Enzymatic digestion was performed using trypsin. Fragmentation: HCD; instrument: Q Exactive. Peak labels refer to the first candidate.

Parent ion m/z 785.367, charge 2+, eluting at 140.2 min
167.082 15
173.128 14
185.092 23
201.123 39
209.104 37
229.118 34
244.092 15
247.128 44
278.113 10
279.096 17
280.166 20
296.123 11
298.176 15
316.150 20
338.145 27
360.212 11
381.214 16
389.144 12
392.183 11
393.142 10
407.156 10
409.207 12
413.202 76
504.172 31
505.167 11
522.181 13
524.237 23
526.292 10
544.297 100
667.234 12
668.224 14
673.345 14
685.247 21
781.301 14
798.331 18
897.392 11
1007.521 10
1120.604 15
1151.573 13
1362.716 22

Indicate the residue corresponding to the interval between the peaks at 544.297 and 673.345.
The spacing of 129.048 matches glutamate (E), whose residue mass is 129.043.

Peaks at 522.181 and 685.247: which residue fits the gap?
For a gap of 163.066, the match is tyrosine (Y), with residue mass 163.063.

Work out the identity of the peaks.
* 247.13 = y2
* 360.21 = y3
* 544.30 = y5
* 673.35 = y6
* 244.09 = b2
* 407.16 = b3
* 522.18 = b4
* 685.25 = b5
* 798.33 = b6
* 897.39 = b7
* 229.12 = y2-H2O
* 389.14 = b3-H2O
* 504.17 = b4-H2O
* 667.23 = b5-H2O
* 668.22 = b5-NH3
* 781.30 = b6-NH3
* 167.08 = int PS-H2O
* 173.13 = int SL-CO
* 185.09 = int PS
* 201.12 = int SL
* 278.11 = int NY
* 279.10 = int YD
* 280.17 = int PSL-H2O
* 298.18 = int PSL
* 316.15 = int SLD
* 392.18 = int DYI
* 393.14 = int NYD
* 413.20 = int VEPS

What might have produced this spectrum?
ENYDYIVEPSLDI - 0.99

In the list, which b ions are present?
b2, b3, b4, b5, b6 and b7.